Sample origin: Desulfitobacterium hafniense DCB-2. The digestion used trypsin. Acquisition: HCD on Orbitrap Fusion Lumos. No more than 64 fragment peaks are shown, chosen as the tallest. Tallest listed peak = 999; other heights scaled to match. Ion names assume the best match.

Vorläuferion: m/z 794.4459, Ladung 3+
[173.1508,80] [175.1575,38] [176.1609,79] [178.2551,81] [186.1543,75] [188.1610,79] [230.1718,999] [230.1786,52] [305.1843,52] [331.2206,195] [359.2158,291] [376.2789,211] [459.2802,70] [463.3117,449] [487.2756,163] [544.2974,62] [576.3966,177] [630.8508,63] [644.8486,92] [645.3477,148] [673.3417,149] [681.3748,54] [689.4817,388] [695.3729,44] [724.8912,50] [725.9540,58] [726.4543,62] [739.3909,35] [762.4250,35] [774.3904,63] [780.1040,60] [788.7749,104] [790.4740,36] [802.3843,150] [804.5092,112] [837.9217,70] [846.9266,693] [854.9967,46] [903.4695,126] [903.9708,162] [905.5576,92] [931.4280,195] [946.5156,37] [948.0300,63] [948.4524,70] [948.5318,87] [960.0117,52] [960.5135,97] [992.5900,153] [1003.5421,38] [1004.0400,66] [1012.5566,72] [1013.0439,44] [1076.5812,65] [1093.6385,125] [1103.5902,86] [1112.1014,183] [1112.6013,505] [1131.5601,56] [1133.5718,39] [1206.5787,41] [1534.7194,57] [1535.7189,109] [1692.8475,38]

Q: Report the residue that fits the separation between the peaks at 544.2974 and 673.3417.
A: The match is glutamate (E): gap 129.0443, residue mass 129.0426.

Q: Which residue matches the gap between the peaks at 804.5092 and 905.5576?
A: The peaks are 101.0484 apart, matching threonine (T) with residue mass 101.0477.

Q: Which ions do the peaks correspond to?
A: 230.1718 (tag ion) | 331.2206 (a1) | 359.2158 (b1) | 376.2789 (y1) | 459.2802 (a2) | 463.3117 (y2) | 487.2756 (b2) | 544.2974 (b3) | 576.3966 (y3) | 644.8486 (b7 2+) | 645.3477 (a4) | 673.3417 (b4) | 689.4817 (y4) | 695.3729 (b8 2+) | 725.9540 (y9 2+) | 726.4543 (y9 2+ 13C) | 774.3904 (a5) | 788.7749 (precursor-NH3 3+) | 790.4740 (y10 2+) | 802.3843 (b5) | 804.5092 (y5) | 837.9217 (b11-H2O 2+) | 846.9266 (b11 2+) | 854.9967 (y11 2+) | 903.4695 (b12 2+) | 903.9708 (b12 2+ 13C) | 905.5576 (y6) | 931.4280 (b6) | 948.0300 (y13 2+) | 948.5318 (y13 2+ 13C) | 960.0117 (b13 2+) | 960.5135 (b13 2+ 13C) | 992.5900 (y7) | 1003.5421 (y14-NH3 2+) | 1004.0400 (y14-NH3 2+ 13C) | 1093.6385 (y8) | 1692.8475 (b11)

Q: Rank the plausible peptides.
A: [TMT6plex]-EQGEEEK[TMT6plex]TSTDLISK[TMT6plex] (confidence 0.99)

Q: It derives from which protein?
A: Ferritin (Dhaf_2260, B8FST0), residues 126 to 140.

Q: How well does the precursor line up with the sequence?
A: Error +9.1 ppm vs. calculated m/z 794.4387.

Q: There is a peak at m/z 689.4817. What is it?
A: m/z 689.4817 is identified as y4, representing the last 4 residues (LISK), charge 1+.

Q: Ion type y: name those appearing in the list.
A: y1, y2, y3, y4, y5, y6, y7, y8, y9, y10, y11 and y13.